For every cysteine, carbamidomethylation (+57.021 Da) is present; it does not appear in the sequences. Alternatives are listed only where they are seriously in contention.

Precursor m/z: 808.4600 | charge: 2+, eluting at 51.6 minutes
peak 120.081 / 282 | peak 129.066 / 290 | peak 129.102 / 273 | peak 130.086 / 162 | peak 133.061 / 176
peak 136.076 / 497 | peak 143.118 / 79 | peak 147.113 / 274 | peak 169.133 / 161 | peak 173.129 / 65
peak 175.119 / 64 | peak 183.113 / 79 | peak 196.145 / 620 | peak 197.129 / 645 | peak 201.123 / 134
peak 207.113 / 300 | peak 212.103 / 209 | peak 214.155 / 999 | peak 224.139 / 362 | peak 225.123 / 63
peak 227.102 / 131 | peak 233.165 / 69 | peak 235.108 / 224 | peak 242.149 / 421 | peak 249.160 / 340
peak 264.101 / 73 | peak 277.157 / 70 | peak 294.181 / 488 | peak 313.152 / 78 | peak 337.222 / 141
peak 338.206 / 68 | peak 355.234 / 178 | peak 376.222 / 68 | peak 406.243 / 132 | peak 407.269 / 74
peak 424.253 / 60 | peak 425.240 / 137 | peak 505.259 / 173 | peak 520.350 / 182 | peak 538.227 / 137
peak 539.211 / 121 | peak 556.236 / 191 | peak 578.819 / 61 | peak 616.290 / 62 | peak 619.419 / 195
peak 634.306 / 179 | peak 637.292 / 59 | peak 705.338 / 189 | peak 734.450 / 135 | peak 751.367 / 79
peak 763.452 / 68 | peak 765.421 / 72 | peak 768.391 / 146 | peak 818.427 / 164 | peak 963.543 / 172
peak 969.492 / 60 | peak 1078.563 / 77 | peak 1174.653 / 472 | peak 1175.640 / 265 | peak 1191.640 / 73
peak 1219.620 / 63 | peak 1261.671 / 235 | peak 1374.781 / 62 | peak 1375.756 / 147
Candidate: QILSPNTQDVLIFK [very likely]
PTMs: none | Formula: C74H122N18O22 | Calculated mass: 1614.8981 Da | Error: +4.5 ppm | Backbone bonds with an ion: 10 of 13 | Neutral mass: 1614.905 Da | Order not shown by the fragments: Q1-I2, P5-N6, T7-Q8
Matched peaks:
120.081: Imm-F
129.102: y1-H2O
130.086: y1-NH3
147.113: y1
173.129: internal LS-CO
183.113: internal LS-H2O
201.123: internal LS
212.103: internal PN
214.155: a2
224.139: b2-H2O
225.123: b2-NH3
242.149: b2
277.157: y2-NH3
294.181: y2
313.152: internal PNT
337.222: b3-H2O
338.206: b3-NH3
355.234: b3
407.269: y3
424.253: b4-H2O
425.240: b4-NH3
520.350: y4
556.236: internal PNTQD
578.819: y10-H2O++
619.419: y5
734.450: y6
963.543: y8
1078.563: b10-H2O
1174.653: y10
1191.640: b11-H2O
1261.671: y11
1374.781: y12

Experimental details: The biological material was derived from Homo sapiens. The peptide ions were fragmented by HCD.